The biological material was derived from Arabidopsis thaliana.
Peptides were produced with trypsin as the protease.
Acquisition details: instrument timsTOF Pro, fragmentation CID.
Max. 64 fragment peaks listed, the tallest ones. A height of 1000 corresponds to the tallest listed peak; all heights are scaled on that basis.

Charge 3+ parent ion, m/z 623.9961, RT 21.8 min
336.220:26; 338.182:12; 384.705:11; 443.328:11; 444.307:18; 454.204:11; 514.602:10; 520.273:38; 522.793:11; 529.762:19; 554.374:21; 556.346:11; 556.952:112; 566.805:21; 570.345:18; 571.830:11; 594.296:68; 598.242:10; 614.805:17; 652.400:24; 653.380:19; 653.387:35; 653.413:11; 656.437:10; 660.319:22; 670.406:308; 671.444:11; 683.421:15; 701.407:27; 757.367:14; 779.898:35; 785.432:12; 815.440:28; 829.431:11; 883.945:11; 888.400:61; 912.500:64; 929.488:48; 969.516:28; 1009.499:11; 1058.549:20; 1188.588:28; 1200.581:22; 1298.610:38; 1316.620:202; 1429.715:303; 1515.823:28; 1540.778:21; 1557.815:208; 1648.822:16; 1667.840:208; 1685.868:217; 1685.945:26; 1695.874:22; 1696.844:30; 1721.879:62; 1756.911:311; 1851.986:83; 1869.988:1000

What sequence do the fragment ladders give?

The precursor, m/z 623.9961 with charge state 3+, has neutral mass 1868.966 Da.

The y-ion series, read from the C-terminus, with a start of 19.018 (water plus a proton):
y(n) 444.307: +425.289 = residues not identified by this step
y(n) 670.406: +226.099 = a gap that fits E + P (order open)
y(n) 785.432: +115.026 = D
y(n) 929.488: +144.056 = a gap that fits G + S (order open)
y(n) 1058.549: +129.061 = E
y(n) 1316.620: +258.071 = a gap consistent with E + E
y(n) 1429.715: +113.095 = L/I
y(n) 1557.815: +128.100 = K
y(n) 1685.868: +128.053 = Q
y(n) 1756.911: +71.043 = A
Mass difference, last y ion to MH+: 113.06 = L/I

b series, read from the N-terminus, beginning at a proton (1.007):
b(n) 554.374: +553.367 = residues not identified by this step
b(n) 683.421: +129.047 = E
b(n) 1200.581: +517.160 = residues not identified by this step
b(n) 1695.874: +495.293 = residues not identified by this step
MH+ - H2O - last b ion: 156.09 = R

Joining the ladders at b 683.421 and y 1058.549: 129.01 = E
Joining the ladders at b 1695.874 and y 444.307: 269.20 = a gap that fits L/I + R (order open)

Putting the steps together: LAQKLEEE[gap 144.056]D[gap 226.099][gap 269.20]R. This is not a full sequence. Any L could be I.

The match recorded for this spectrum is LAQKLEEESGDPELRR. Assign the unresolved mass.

144.056 = SG (calculated 144.053)
226.099 = PE (calculated 226.095)
269.20 = LR (calculated 269.185)
Total: 1868.959 Da calculated, 1868.966 Da from the precursor.

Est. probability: 99%
Assignments: 444.307 y3, 670.406 y5, 785.432 y6, 929.488 y8, 1058.549 y9, 529.762 y9++, 594.296 y10++, 1316.620 y11, 1429.715 y12, 1557.815 y13, 1685.868 y14, 1756.911 y15, 554.374 b5, 683.421 b6, 1200.581 b11, 1695.874 b15, 652.400 y5-H2O, 653.380 y5-NH3, 384.705 y6-NH3++, 1298.610 y11-H2O, 1540.778 y13-NH3, 1667.840 y14-H2O, 1869.988 precursor